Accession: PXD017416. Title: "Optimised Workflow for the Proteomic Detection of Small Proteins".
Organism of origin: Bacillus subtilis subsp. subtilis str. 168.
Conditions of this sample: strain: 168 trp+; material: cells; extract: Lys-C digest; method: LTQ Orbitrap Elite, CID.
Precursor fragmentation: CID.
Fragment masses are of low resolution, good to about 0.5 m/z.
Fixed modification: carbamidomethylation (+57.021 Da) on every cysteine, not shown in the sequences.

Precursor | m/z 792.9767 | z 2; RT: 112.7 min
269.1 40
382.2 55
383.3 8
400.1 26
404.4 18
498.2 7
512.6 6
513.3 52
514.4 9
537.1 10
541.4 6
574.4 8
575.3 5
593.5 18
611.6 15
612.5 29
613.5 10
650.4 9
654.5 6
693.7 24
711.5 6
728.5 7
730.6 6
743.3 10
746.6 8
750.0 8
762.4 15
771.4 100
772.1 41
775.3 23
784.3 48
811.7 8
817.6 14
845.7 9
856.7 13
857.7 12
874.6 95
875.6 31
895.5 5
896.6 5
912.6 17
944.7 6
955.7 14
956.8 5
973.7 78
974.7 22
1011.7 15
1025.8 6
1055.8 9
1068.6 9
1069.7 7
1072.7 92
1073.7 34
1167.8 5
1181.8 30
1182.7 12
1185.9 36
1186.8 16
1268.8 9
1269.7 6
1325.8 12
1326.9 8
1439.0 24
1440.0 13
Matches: {"(carb)-GVSLIVVGSRGISGLK": "90%"}
Molecular formula: C69H125N21O21 | Theoretical neutral mass: 1583.9359 Da | Precursor error: +1.9 ppm | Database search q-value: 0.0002 | Source protein: Universal stress protein YxiE (yxiE, P42297) | Residues: 110-125 | Species: Bacillus subtilis | Precursor neutral mass: 1583.939 Da | Order taken from the database: S3-L4
Explained peaks:
b4-H2O	382.2
y4	404.4
b5	513.3
b5 isotope	514.4
y11++	537.1
y6	574.4
y12++	593.5
b6	612.5
b6 isotope	613.5
y14++	693.7
b7	711.5
y7	730.6
y15++	743.3
p-H2O++	784.3
y8	817.6
y9-H2O	856.7
y9	874.6
y9 isotope	875.6
y10-H2O	955.7
y10-H2O isotope	956.8
y10	973.7
y10 isotope	974.7
b10	1011.7
y11-NH3	1055.8
b11	1068.6
b11 isotope	1069.7
y11	1072.7
y11 isotope	1073.7
y12-H2O	1167.8
b12	1181.8
b12 isotope	1182.7
y12	1185.9
y12 isotope	1186.8
b13	1268.8
b13 isotope	1269.7
b14	1325.8
b14 isotope	1326.9
b15	1439.0
b15 isotope	1440.0